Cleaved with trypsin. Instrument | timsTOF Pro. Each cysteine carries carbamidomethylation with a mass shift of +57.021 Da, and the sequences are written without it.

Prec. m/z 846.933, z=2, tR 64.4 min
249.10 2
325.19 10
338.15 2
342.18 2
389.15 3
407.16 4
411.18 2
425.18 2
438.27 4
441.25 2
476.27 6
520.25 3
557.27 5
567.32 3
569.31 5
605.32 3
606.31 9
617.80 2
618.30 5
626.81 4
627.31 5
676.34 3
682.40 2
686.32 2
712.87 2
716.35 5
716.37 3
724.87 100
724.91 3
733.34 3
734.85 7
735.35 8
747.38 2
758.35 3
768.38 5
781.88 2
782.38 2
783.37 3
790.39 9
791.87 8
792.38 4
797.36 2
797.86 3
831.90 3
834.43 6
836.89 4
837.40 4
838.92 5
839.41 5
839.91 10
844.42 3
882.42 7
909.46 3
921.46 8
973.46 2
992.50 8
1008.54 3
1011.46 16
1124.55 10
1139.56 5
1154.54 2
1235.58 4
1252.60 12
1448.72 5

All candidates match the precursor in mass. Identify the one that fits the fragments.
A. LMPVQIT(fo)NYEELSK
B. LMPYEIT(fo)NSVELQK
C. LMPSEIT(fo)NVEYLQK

(A)

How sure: fairly confident, 90%
Peaks accounted for: internal-PVQ (325.19); b3 (342.18); internal-PVQI (438.27); b4 (441.25); y4 (476.27); internal-PVQIT(fo) (567.32); b5 (569.31); y5 (605.32); y10-H2O++ (617.80); y10-NH3++ (618.30); y10++ (626.81); y10++ isotope (627.31); y11++ (676.34); b6 (682.40); y12-NH3++ (716.35); y12++ (724.87); y6 (768.38); y13-NH3++ (781.88); y13-NH3++ isotope (782.38); y13++ (790.39); y7 (882.42); y8 (1011.46); y9 (1124.55); y10-NH3 (1235.58); y10 (1252.60); y12 (1448.72)